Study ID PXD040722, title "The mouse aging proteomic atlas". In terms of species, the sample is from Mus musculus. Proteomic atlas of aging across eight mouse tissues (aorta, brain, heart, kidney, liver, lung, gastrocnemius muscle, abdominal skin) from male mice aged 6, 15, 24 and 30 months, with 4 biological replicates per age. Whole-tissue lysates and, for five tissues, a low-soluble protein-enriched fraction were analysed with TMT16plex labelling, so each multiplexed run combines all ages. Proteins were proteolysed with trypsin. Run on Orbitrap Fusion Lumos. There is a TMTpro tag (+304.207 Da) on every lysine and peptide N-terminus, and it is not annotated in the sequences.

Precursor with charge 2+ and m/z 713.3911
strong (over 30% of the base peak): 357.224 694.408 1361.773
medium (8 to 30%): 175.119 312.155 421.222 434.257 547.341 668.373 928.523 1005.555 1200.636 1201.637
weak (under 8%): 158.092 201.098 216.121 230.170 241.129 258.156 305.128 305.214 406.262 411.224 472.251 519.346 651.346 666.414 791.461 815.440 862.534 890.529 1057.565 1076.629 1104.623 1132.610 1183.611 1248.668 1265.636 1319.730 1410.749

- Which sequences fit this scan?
  ELFPVDVM(ox)R (prob. 0.99)

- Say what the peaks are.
  158.09: y1-NH3
175.12: y1
258.16: y2-CH4SO
305.13: y2-NH3
305.21: intact tag
312.16: PVD internal
357.22: y3-CH4SO
406.26: a1
411.22: PVDV internal
421.22: y3
434.26: b1
472.25: y4-CH4SO
519.35: a2
547.34: b2
666.41: a3
668.37: y6-CH4SO
694.41: b3
791.46: b4
815.44: y7-CH4SO
862.53: a5
890.53: b5
928.52: y8-CH4SO
1005.56: b6
1076.63: a7
1104.62: b7